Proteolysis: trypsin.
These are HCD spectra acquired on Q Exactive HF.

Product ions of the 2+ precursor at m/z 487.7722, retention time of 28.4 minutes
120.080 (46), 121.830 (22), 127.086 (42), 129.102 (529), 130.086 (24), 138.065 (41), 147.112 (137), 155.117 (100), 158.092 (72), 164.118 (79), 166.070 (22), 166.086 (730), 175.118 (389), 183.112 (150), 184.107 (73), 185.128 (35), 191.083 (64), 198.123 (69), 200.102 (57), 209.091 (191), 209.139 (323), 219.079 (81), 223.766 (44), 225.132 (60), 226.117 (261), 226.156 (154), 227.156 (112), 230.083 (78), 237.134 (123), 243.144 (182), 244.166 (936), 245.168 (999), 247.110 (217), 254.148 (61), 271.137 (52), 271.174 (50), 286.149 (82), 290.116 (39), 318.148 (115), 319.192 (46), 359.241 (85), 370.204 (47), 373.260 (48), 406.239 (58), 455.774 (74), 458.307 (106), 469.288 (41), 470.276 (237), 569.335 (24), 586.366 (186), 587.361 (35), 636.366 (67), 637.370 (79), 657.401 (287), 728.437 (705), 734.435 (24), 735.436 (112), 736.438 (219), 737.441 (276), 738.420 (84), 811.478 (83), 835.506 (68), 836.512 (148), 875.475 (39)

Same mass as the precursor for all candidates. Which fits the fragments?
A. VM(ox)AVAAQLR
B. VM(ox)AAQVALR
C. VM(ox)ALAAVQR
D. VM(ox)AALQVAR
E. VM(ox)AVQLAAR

B
Matched b and y ions stand at 6 for A, 9 for B, 6 for C, 7 for D and 6 for E.

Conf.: firm
Matched peaks: 158.092: y1-NH3, 175.118: y1, 183.112: b2-CH4SO, 247.110: b2, 254.148: b3-CH4SO, 271.137: internal AAQ, 271.174: y2-NH3, 290.116: internal M(ox)AA, 318.148: b3, 359.241: y3, 455.774: precursor-CH4SO 2+, 458.307: y4, 569.335: y5-NH3, 586.366: y5, 657.401: y6, 728.437: y7, 811.478: y8-CH4SO, 875.475: y8